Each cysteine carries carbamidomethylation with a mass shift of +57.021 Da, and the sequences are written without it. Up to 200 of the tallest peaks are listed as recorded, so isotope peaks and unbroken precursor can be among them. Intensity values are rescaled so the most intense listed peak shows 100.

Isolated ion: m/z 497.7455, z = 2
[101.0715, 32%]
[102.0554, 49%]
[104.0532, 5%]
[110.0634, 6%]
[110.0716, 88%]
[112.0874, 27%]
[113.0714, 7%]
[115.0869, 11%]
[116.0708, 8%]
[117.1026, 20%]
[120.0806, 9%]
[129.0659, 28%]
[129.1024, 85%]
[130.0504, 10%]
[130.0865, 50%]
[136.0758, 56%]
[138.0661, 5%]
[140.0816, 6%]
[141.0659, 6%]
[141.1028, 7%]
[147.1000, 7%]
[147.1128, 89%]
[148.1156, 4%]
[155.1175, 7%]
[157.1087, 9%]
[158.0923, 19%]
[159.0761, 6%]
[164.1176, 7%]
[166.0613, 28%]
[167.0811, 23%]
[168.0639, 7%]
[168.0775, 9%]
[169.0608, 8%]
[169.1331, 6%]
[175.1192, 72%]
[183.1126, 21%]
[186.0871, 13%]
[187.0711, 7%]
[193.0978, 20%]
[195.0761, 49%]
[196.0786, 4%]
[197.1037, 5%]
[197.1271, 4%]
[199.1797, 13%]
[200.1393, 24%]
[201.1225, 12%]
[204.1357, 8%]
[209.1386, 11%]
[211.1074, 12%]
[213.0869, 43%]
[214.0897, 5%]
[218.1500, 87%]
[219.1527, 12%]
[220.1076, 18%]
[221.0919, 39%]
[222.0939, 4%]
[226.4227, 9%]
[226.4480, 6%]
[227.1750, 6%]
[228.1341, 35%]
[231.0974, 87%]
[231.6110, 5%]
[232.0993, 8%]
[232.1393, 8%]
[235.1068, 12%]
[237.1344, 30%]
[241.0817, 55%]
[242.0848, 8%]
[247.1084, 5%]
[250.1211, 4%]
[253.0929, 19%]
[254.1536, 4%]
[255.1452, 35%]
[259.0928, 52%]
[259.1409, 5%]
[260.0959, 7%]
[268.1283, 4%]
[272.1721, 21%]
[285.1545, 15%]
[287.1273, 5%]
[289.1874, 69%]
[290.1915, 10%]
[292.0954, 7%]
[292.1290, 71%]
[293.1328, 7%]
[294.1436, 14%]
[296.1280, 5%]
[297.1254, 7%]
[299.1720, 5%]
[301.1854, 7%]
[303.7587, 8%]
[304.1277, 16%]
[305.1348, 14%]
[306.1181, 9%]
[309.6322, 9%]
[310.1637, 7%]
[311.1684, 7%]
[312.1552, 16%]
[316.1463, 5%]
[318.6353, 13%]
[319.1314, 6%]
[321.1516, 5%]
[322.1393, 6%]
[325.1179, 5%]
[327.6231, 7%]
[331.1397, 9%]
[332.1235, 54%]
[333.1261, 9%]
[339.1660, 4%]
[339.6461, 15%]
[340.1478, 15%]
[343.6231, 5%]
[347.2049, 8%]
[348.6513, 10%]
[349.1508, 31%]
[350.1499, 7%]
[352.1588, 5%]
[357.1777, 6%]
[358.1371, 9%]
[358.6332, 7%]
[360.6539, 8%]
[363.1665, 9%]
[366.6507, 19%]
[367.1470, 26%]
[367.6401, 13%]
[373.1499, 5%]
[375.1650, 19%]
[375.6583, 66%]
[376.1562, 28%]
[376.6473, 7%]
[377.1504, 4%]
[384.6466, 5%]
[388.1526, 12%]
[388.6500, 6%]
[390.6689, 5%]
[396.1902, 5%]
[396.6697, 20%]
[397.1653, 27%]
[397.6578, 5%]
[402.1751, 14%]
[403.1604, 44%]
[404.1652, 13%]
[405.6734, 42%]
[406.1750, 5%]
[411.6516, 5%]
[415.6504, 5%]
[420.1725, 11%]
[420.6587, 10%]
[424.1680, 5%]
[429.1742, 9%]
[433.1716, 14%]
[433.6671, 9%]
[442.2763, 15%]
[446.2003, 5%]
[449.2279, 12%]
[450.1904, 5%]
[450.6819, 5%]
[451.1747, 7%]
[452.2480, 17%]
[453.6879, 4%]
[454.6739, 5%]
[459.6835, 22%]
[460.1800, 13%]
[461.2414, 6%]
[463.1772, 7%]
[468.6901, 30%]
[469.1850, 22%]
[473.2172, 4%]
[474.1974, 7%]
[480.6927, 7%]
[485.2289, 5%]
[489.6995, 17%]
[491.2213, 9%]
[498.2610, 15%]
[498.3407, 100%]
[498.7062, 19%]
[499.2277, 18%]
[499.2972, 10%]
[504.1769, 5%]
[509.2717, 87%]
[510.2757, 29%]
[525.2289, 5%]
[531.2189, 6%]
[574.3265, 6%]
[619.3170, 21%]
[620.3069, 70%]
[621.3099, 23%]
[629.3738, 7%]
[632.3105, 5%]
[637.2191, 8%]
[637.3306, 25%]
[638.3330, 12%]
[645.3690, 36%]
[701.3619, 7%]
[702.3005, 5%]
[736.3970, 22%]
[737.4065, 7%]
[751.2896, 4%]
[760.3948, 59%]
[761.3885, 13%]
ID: EEVQGYAAK
Assignment confidence: 0.99
Mods: none | Precursor error: -0.3 ppm
Labelled peaks: 101.0715 (imm(Q)), 102.0554 (a1), 129.1024 (y1-H2O), 130.0865 (y1-NH3), 136.0758 (imm(Y)), 147.1128 (y1), 148.1156 (y1+i), 200.1393 (y2-H2O), 201.1225 (y2-NH3), 218.1500 (y2), 219.1527 (y2+i), 231.0974 (a2), 232.0993 (a2+i), 241.0817 (b2-H2O), 242.0848 (b2-H2O+i), 259.0928 (b2), 260.0959 (b2+i), 285.1545 (internal VQG), 289.1874 (y3), 290.1915 (y3+i), 292.1290 (internal GYA), 293.1328 (internal GYA+i), 339.1660 (internal EVQ-H2O), 349.1508 (internal QGY), 357.1777 (internal EVQ), 363.1665 (internal GYAA), 452.2480 (y4), 509.2717 (y5), 510.2757 (y5+i), 525.2289 (b5-H2O), 620.3069 (y6-NH3), 621.3099 (y6-NH3+i), 637.3306 (y6), 638.3330 (y6+i), 736.3970 (y7), 737.4065 (y7+i)

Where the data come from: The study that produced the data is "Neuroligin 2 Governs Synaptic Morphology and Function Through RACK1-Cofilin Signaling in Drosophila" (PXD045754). The analysed material came from Drosophila melanogaster. The sample: extract: affinity pull-down. The proteins were cleaved with trypsin. These are HCD spectra acquired on Q Exactive.